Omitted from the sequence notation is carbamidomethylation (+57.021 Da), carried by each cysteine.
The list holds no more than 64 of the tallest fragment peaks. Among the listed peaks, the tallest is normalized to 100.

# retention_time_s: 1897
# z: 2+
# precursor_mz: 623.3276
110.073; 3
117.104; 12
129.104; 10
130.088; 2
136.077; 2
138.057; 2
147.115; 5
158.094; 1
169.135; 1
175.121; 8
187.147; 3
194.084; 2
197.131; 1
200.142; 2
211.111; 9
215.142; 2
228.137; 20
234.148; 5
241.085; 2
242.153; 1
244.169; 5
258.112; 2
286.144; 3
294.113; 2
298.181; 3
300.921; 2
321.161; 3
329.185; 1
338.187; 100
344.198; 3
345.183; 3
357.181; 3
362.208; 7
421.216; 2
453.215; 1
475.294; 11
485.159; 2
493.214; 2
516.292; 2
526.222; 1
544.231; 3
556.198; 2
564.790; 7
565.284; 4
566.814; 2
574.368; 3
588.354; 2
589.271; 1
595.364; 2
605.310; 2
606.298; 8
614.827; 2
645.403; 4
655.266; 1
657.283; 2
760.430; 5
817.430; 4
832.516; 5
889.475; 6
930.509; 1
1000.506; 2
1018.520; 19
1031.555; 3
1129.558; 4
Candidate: VQEEDAVIQSK, 0.99
Modifications: none | Elemental formula: C52H88N14O21 | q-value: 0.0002 | Source protein: Protein translocase subunit SecA (secA, A0AAW9JZ44) | Residues: 563-573 | Organism: Carnobacterium maltaromaticum | Neutral mass: 1244.641 Da
Annotation:
- y1-H2O, 129.104
- y1-NH3, 130.088
- y1, 147.115
- a2, 200.142
- b2-NH3, 211.111
- b2, 228.137
- y2, 234.148
- internal-DAV, 286.144
- a3, 329.185
- y3-H2O, 344.198
- y3-NH3, 345.183
- b3, 357.181
- y3, 362.208
- y4, 475.294
- y10-H2O²⁺, 564.790
- y10-NH3²⁺, 565.284
- y5, 574.368
- y6, 645.403
- b6-NH3, 655.266
- y7, 760.430
- y8, 889.475
- y9-H2O, 1000.506
- y9, 1018.520
- y10-NH3, 1129.558

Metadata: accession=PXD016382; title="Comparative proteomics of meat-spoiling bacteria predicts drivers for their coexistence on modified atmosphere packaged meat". Protein digestion was performed with trypsin. For these measurements the instrument was Q Exactive HF-X and fragmentation was done by HCD.